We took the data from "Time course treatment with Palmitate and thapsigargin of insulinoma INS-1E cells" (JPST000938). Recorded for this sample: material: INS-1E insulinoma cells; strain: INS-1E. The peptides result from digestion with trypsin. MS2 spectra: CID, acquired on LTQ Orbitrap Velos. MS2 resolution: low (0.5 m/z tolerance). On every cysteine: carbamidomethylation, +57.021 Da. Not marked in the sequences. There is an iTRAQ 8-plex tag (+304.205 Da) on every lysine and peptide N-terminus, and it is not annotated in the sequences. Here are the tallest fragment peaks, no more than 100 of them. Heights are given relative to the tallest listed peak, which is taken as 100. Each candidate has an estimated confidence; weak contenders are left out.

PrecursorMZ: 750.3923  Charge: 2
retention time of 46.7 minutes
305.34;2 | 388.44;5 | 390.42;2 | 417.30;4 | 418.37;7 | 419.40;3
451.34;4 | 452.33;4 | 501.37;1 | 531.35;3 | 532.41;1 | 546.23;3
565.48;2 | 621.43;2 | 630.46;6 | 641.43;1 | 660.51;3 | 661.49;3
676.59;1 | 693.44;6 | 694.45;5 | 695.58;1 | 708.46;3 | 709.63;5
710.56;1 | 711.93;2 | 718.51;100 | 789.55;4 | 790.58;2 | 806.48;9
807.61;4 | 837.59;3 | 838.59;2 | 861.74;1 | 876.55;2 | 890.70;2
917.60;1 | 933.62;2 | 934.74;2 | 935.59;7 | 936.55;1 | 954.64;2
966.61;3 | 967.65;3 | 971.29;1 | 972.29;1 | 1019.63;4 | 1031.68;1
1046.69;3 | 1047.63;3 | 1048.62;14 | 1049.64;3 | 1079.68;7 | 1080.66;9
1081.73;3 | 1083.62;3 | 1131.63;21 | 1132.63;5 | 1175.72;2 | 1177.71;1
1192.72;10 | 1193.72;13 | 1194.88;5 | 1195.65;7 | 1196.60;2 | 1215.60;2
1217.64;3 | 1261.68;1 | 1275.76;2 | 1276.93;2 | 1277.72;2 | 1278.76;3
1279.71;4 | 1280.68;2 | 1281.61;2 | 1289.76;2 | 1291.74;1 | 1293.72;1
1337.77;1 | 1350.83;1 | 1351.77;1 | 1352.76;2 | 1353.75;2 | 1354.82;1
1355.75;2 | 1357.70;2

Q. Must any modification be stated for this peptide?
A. Yes, report oxidation on M1.

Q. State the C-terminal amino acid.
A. Residue: arginine (R).

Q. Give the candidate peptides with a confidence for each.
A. M(+15.99)LELFEQNR
Match confidence: 99%

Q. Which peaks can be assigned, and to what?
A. 417.30 y3; 452.33 b1; 693.44 y5; 694.45 b3; 695.58 b3 13C; 806.48 y6; 935.59 y7; 1048.62 y8; 1049.64 y8 13C; 1083.62 b6; 1193.72 b7-H2O; 1194.88 b7-H2O 13C

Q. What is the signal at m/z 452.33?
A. The signal at m/z 452.33 is annotated b1: the first residue (M), charge 1+.

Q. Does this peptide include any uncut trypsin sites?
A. No missed sites.

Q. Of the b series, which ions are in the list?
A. b1, b3 and b6.

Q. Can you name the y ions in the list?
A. y3, y5, y6, y7 and y8.